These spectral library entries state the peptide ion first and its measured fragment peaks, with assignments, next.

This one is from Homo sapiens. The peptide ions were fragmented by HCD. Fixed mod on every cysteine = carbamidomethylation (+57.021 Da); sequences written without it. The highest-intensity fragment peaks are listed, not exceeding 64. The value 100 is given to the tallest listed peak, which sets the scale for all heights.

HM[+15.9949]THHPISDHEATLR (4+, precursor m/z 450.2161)
pic 102.055 intensité 7 <Imm-E>
pic 110.072 intensité 100 <Imm-H>
pic 110.103 intensité 2
pic 129.102 intensité 9
pic 130.086 intensité 2
pic 136.076 intensité 2
pic 158.092 intensité 2 <y1-17>
pic 166.061 intensité 2
pic 175.119 intensité 8 <y1>
pic 181.097 intensité 4
pic 183.149 intensité 15 <internal-PI-28>
pic 193.108 intensité 2
pic 208.953 intensité 25
pic 209.092 intensité 2
pic 209.103 intensité 1
pic 210.950 intensité 31
pic 211.144 intensité 2 <internal-PI>
pic 212.947 intensité 4
pic 221.103 intensité 4 <b2-64>
pic 227.013 intensité 2
pic 235.119 intensité 2 <internal-HP>
pic 239.114 intensité 3 <internal-TH>
pic 284.641 intensité 2
pic 285.102 intensité 1 <b2>
pic 288.204 intensité 1 <y2>
pic 316.640 intensité 2
pic 320.920 intensité 17
pic 322.916 intensité 14
pic 331.140 intensité 1
pic 362.027 intensité 4
pic 363.025 intensité 2
pic 363.699 intensité 4 <y6^2>
pic 386.151 intensité 3 <b3>
pic 389.251 intensité 4 <y3>
pic 394.090 intensité 1
pic 413.204 intensité 5 <internal-PISD>
pic 414.144 intensité 2
pic 414.776 intensité 2
pic 431.215 intensité 4
pic 432.788 intensité 2
pic 432.886 intensité 7
pic 442.278 intensité 1 <y4-18>
pic 455.724 intensité 2 <y8-18^2>
pic 459.209 intensité 6 <b4-64>
pic 460.288 intensité 13 <y4>
pic 464.728 intensité 4 <y8^2>
pic 465.231 intensité 5
pic 495.214 intensité 4 <a4>
pic 504.737 intensité 2
pic 505.198 intensité 1 <b4-18>
pic 505.235 intensité 2
pic 521.271 intensité 3 <y9^2>
pic 523.209 intensité 6 <b4>
pic 550.265 intensité 1 <internal-PISDH>
pic 569.797 intensité 4 <y10^2>
pic 571.320 intensité 2 <y5-18>
pic 589.330 intensité 10 <y5>
pic 613.852 intensité 2
pic 699.369 intensité 1
pic 726.388 intensité 6 <y6>
pic 910.434 intensité 1 <y8-18>
pic 928.448 intensité 9 <y8>
pic 999.388 intensité 1
pic 1041.523 intensité 1 <y9>
Match probability: 99%

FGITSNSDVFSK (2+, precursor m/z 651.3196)
pic 101.071 intensité 12
pic 102.055 intensité 13
pic 110.071 intensité 47
pic 120.081 intensité 100 <Imm-F>
pic 129.103 intensité 70 <y1-18>
pic 130.087 intensité 42 <y1-17>
pic 136.076 intensité 43
pic 137.230 intensité 6
pic 143.117 intensité 13
pic 147.103 intensité 7
pic 147.113 intensité 67 <y1>
pic 157.061 intensité 6
pic 157.134 intensité 9
pic 171.113 intensité 10
pic 173.093 intensité 9
pic 173.129 intensité 19
pic 177.102 intensité 7 <a2>
pic 185.093 intensité 6
pic 185.165 intensité 12
pic 187.009 intensité 7
pic 187.144 intensité 13
pic 199.180 intensité 11
pic 201.124 intensité 12
pic 204.133 intensité 8
pic 205.098 intensité 11 <b2>
pic 213.159 intensité 7
pic 215.139 intensité 38
pic 226.143 intensité 7
pic 227.130 intensité 6
pic 228.133 intensité 7
pic 234.146 intensité 8 <y2>
pic 244.129 intensité 7
pic 244.166 intensité 29
pic 258.143 intensité 9
pic 260.197 intensité 8
pic 275.172 intensité 7
pic 284.161 intensité 7
pic 318.184 intensité 8 <b3>
pic 326.924 intensité 6
pic 334.461 intensité 6
pic 381.213 intensité 13 <y3>
pic 422.264 intensité 6
pic 456.086 intensité 7
pic 475.283 intensité 7
pic 480.284 intensité 7 <y4>
pic 493.703 intensité 7
pic 496.592 intensité 8
pic 496.670 intensité 9
pic 498.820 intensité 7
pic 636.316 intensité 9
pic 682.345 intensité 11 <y6>
pic 733.398 intensité 7
pic 740.389 intensité 10
pic 780.366 intensité 8
pic 793.101 intensité 7
pic 796.382 intensité 11 <y7>
pic 852.976 intensité 7
pic 883.419 intensité 38 <y8>
pic 973.432 intensité 22
pic 984.460 intensité 48 <y9>
pic 1048.523 intensité 8
pic 1096.253 intensité 8
pic 1154.542 intensité 8
pic 1155.566 intensité 8
Match probability: 90%